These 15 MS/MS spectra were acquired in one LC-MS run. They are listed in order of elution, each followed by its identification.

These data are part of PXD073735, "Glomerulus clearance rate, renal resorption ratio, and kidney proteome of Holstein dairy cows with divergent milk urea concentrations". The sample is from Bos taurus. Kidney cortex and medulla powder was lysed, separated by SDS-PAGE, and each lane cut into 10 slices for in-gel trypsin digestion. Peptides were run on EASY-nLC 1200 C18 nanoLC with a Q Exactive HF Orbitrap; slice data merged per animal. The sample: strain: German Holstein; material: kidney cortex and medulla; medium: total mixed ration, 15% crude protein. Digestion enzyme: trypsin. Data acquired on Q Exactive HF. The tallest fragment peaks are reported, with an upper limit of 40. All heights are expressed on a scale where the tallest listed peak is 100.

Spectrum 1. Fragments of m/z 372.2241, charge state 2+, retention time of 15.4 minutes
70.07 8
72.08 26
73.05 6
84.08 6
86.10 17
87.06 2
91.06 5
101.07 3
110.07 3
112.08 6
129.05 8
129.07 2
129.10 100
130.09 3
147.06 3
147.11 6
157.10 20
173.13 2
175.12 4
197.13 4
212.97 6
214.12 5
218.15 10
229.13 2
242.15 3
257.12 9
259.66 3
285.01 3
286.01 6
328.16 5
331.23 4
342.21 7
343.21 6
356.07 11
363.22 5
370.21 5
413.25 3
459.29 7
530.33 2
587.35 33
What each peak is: y1 at 147.11, y2 at 218.15, y3 at 331.23, y5 at 459.29, y6 at 530.33, y7 at 587.35, b2 at 157.10, b3 at 214.12, y1-NH3 at 130.09, a2 at 129.10, prec-H2O++ at 363.22, GA-CO internal at 101.07, GA internal at 129.07, GAI internal at 242.15, GAGA internal at 257.12, immonium V at 72.08, immonium K-NH3 at 84.08, immonium L/I at 86.10
Possible identities:
1. GVGAGAIAK (confidence 99%)

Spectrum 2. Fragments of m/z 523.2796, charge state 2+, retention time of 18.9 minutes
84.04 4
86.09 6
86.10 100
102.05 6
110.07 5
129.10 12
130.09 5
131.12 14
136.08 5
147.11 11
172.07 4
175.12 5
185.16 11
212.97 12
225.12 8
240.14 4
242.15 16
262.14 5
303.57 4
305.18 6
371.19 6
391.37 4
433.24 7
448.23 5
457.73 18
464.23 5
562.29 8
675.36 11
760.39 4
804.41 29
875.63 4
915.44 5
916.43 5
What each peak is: y1 at 147.11, y3 at 305.18, y4 at 433.24, y5 at 562.29, y6 at 675.36, y7 at 804.41, b2 at 242.15, b3 at 371.19, y1-H2O at 129.10, y1-NH3 at 130.09, y8-NH3 at 915.44, y8-H2O++ at 457.73, b2-NH3 at 225.12, immonium E-H2O at 84.04, immonium L/I at 86.10, immonium E at 102.05
Possible identities:
1. IQELEQSAK (confidence 99%)

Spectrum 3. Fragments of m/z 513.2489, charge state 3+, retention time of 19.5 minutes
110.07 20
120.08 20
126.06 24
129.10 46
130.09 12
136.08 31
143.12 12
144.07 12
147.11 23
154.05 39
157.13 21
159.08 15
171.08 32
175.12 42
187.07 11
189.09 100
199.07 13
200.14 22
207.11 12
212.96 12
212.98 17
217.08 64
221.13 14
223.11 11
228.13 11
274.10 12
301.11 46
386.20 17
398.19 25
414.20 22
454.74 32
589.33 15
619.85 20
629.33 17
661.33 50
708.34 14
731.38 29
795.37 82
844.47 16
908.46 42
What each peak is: y1 at 175.12, y6 at 708.34, y7 at 795.37, y7++ at 398.19, y8 at 908.46, y8++ at 454.74, y12++ at 661.33, b2 at 217.08, b3 at 274.10, y7-CH4SO at 731.38, y12-CH4SO++ at 629.33, b2-H2O at 199.07, a2 at 189.09, EG-CO internal at 159.08, EG internal at 187.07, NI-CO internal at 200.14, NI internal at 228.13, GEN internal at 301.11, GENI internal at 414.20
Possible identities:
1. SEGENIISSNM[+15.9949]GKR (confidence 90%)

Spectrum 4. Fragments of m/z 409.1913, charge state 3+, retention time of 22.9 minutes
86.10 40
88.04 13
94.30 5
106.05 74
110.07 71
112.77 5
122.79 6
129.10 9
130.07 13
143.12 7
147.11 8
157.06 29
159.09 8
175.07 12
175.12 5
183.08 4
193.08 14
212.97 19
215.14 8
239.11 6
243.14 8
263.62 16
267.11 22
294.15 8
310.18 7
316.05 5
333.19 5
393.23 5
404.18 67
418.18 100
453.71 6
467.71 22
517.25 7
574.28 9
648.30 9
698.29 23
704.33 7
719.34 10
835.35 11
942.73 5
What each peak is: y1 at 106.05, y2 at 193.08, b2 at 267.11, b6 at 698.29, b7 at 835.35, b7++ at 418.18, b8++ at 467.71, b9++ at 517.25, y1-H2O at 88.04, y2-H2O at 175.07, a2 at 239.11, GHV internal at 294.15, GHVV internal at 393.23, immonium H at 110.07, immonium W at 159.09
Possible identities:
1. HETWSGHVVSS (confidence 99%)

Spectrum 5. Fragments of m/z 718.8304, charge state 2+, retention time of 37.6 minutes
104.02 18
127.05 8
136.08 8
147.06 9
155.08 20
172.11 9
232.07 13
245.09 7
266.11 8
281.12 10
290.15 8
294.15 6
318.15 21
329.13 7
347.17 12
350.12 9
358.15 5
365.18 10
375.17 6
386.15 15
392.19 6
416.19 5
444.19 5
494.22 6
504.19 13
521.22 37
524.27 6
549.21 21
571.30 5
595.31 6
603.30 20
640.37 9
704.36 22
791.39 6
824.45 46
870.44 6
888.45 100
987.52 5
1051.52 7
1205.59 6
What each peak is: y2 at 294.15, y3 at 365.18, y4 at 494.22, y6 at 704.36, y7 at 791.39, y8 at 888.45, y9 at 1051.52, y11 at 1205.59, y11++ at 603.30, b2 at 232.07, b3 at 329.13, b4 at 386.15, b5 at 549.21, y6-CH4SO at 640.37, y8-CH4SO at 824.45, y8-H2O at 870.44, y9-CH4SO at 987.52, y11-CH4SO++ at 571.30, a1 at 147.06, a4 at 358.15, a5 at 521.22, GP internal at 155.08, PGY internal at 318.15, GPGY internal at 375.17, PSPLE internal at 524.27, PSPLEA internal at 595.31, immonium Y at 136.08
Possible identities:
1. C[+71.0371]GPGYPSPLEAM[+15.9949]K (confidence 99%)

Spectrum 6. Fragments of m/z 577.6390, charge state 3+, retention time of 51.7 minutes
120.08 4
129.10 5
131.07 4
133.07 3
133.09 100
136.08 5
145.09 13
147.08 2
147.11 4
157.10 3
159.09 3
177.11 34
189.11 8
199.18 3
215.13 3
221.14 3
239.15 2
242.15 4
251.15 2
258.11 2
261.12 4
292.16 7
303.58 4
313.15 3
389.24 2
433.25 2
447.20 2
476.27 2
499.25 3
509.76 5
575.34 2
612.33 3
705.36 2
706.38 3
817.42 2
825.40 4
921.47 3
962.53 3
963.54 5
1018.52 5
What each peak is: y1 at 147.11, y3 at 389.24, y4 at 476.27, y5 at 575.34, y6 at 706.38, y8 at 921.47, y9 at 1018.52, y9++ at 509.76, b2 at 242.15, b4 at 499.25, b5 at 612.33, y1-H2O at 129.10, y7-NH3 at 817.42
Possible identities:
1. IQEQLTPSQMVSLEK (confidence 90%)

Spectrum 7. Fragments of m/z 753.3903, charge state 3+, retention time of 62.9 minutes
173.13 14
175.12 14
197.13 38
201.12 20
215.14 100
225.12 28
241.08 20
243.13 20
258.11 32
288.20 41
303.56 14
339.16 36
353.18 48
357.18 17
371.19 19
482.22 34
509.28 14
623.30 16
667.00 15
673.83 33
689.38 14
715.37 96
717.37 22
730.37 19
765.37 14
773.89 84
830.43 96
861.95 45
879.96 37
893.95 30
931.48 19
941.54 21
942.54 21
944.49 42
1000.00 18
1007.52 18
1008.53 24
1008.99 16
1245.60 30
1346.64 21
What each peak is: y7 at 931.48, y10 at 1245.60, y10++ at 623.30, y11 at 1346.64, y11++ at 673.83, y12++ at 730.37, y13++ at 773.89, y14++ at 830.43, y15++ at 879.96, y16++ at 944.49, y17++ at 1008.53, b2 at 243.13, b3 at 371.19, y13-NH3++ at 765.37, y17-NH3++ at 1000.00, b2-H2O at 225.12, b3-H2O at 353.18, b4-H2O at 482.22, a2 at 215.14, IS-CO internal at 173.13, IS internal at 201.12, QE internal at 258.11, QEV-H2O internal at 339.16, QEV internal at 357.18
Possible identities:
1. ELQEVISLTGQELEEQREK (confidence 99%)

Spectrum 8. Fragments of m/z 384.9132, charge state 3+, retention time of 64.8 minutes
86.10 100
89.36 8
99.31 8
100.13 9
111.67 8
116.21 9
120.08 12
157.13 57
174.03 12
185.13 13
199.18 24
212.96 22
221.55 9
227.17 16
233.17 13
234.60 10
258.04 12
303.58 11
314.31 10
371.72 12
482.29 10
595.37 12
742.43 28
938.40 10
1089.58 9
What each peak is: y4 at 482.29, y5 at 595.37, y6 at 742.43, y6++ at 371.72, b2 at 185.13, a2 at 157.13, LL-CO internal at 199.18, LL internal at 227.17, immonium L/I at 86.10, immonium F at 120.08
Possible identities:
1. ALLIFLAVHR (confidence 90%)

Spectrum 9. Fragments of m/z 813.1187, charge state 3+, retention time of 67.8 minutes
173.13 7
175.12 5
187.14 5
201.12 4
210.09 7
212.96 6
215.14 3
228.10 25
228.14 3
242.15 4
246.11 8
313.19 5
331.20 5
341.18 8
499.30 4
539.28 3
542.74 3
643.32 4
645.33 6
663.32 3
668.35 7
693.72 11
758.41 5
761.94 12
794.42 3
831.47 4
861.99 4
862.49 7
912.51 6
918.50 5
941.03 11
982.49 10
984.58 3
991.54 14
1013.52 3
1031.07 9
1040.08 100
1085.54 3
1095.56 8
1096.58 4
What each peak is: y1 at 175.12, y6 at 645.33, y7 at 758.41, y9 at 984.58, y14++ at 761.94, y16++ at 861.99, y17++ at 912.51, y18++ at 941.03, y19++ at 991.54, y20++ at 1040.08, b3 at 246.11, y20-H2O++ at 1031.07, b3-H2O at 228.10, b4-H2O at 341.18, b6-H2O at 539.28, b17-H2O++ at 831.47, SL-CO internal at 173.13, SL internal at 201.12, y16++ iso1 at 862.49
Possible identities:
1. ASSLPTGTSLPARVDLLLSTQPGR (confidence 90%)

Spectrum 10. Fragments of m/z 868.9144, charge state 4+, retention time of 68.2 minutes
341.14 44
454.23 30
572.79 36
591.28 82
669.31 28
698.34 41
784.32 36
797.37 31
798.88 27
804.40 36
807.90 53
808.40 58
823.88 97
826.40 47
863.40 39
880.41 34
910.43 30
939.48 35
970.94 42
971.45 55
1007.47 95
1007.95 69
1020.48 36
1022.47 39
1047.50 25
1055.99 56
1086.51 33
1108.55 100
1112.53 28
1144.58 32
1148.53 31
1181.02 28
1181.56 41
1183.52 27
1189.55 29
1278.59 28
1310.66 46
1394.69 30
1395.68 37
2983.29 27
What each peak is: y6 at 797.37, y7 at 910.43, y9 at 1108.55, y13++ at 798.88, y14++ at 863.40, y16++ at 970.94, y17++ at 1020.48, y18++ at 1055.99, y19++ at 1112.53, y22++ at 1278.59, b9 at 804.40, y18-NH3++ at 1047.50
Possible identities:
1. VVYGGGAAEISC[+71.0371]ALAVSQEADKC[+71.0371]PTLEQYAMR (confidence 90%)

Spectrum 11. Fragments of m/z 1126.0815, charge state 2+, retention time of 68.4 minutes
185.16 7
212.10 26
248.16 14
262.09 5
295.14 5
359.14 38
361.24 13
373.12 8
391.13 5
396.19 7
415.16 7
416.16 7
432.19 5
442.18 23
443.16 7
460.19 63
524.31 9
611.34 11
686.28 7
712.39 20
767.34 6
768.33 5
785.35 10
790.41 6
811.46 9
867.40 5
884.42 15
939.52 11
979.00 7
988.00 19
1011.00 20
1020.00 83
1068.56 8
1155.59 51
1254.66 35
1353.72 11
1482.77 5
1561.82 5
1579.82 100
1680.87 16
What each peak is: y2 at 248.16, y3 at 361.24, y4 at 524.31, y5 at 611.34, y6 at 712.39, y7 at 811.46, y8 at 939.52, y9 at 1068.56, y10 at 1155.59, y11 at 1254.66, y12 at 1353.72, y13 at 1482.77, y14 at 1579.82, y14++ at 790.41, y15 at 1680.87, y18++ at 1020.00, y14-H2O at 1561.82, y18-CH4SO++ at 988.00, y18-H2O++ at 1011.00, a2 at 185.16, PN internal at 212.10, NM[+15.9949] internal at 262.09, PNM[+15.9949] internal at 359.14, PNM[+15.9949]T internal at 460.19, PNM[+15.9949]TPE internal at 686.28
Possible identities:
1. LVPNM[+15.9949]TPEVVSEQVTSYLTK (confidence 99%)

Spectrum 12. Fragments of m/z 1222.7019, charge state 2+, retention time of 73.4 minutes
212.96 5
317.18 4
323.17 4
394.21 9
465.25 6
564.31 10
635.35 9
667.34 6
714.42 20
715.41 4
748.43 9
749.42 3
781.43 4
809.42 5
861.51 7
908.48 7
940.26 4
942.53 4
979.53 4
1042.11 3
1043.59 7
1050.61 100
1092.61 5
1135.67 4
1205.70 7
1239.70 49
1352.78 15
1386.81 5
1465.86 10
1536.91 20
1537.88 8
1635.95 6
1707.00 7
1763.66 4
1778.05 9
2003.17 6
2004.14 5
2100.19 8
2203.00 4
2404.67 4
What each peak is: y6 at 714.42, y8 at 942.53, y9 at 1043.59, y11 at 1239.70, y12 at 1352.78, y13 at 1465.86, y14 at 1536.91, y15 at 1635.95, y16 at 1707.00, y17 at 1778.05, y20 at 2003.17, y21 at 2100.19, y21++ at 1050.61, y23++ at 1135.67, b8 at 667.34, b10 at 809.42, b11 at 908.48, b12 at 979.53, b13 at 1092.61, b14 at 1205.70, y21-NH3++ at 1042.11, PPGA internal at 323.17, PPGAA internal at 394.21, PPGAAA internal at 465.25
Possible identities:
1. SSGLPPGAAAVALLPVTLDTPVNRK (confidence 99%)

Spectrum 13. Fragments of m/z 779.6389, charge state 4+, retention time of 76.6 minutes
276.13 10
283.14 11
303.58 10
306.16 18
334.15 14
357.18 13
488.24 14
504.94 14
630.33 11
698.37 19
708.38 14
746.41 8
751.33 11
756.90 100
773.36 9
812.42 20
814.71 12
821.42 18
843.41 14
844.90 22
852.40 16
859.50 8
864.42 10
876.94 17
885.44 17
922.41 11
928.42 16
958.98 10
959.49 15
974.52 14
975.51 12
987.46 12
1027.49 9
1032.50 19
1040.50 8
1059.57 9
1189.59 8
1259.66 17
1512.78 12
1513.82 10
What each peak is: y6 at 746.41, y7 at 859.50, y9 at 1059.57, y11 at 1259.66, y11++ at 630.33, y13++ at 708.38, y14 at 1512.78, y14++ at 756.90, y14+++ at 504.94, y15++ at 821.42, y17++ at 958.98, y18++ at 1040.50, y15-H2O++ at 812.42, y16-NH3++ at 876.94, FQ internal at 276.13, y17++ iso1 at 959.49
Possible identities:
1. ATPTFNYQLYFQEPGVAEAELEKNLSR (confidence 90%)
Looks chimeric with: LDQLIYIPLPDEK (2+, m/z 778.93): b3 at 357.18, y4 at 488.24, y6 at 698.37, y8 at 974.52

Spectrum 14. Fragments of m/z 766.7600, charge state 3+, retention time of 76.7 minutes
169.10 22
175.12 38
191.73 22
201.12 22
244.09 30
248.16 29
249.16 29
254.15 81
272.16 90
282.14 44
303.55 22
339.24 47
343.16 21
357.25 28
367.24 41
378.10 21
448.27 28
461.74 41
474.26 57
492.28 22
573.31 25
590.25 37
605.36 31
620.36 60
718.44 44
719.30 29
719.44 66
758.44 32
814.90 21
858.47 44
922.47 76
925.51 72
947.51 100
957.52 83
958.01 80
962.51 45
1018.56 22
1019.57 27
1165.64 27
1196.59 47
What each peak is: y2 at 248.16, y4 at 448.27, y6 at 620.36, y7 at 719.44, y9 at 962.51, y11 at 1196.59, y18++ at 957.52, b3 at 272.16, y18-CH4SO++ at 925.51, b3-H2O at 254.15, b4-H2O at 367.24, PPS internal at 282.14, NEV internal at 343.16, PPSPL internal at 492.28, PPSPLL internal at 605.36
Possible identities:
1. LGTLPPSPLLLSM[+15.9949]NEVTASLTK (confidence 90%)

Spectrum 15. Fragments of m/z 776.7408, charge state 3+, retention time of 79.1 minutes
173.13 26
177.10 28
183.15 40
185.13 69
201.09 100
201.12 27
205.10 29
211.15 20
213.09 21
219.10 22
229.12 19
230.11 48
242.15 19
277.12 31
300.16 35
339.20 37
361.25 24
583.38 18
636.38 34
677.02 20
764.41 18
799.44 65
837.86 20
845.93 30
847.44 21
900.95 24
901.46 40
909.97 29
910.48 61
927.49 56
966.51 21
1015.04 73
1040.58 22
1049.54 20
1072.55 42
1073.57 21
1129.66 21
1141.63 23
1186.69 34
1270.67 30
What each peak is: y3 at 361.25, y5 at 636.38, y6 at 799.44, y7 at 927.49, y8 at 1040.58, y9 at 1141.63, y10 at 1270.67, y12++ at 764.41, y13++ at 845.93, y14++ at 909.97, y15++ at 966.51, y16++ at 1015.04, y16+++ at 677.02, y17++ at 1072.55, b2 at 185.13, b3 at 300.16, y7-NH3 at 910.48, y14-NH3++ at 901.46, PL-CO internal at 183.15, LD-CO internal at 201.12, PL internal at 211.15, DP internal at 213.09, LD internal at 229.12, QT internal at 230.11, LQ internal at 242.15, PLQ internal at 339.20
Possible identities:
1. ALDPLQYEKETLQYFQTLK (confidence 99%)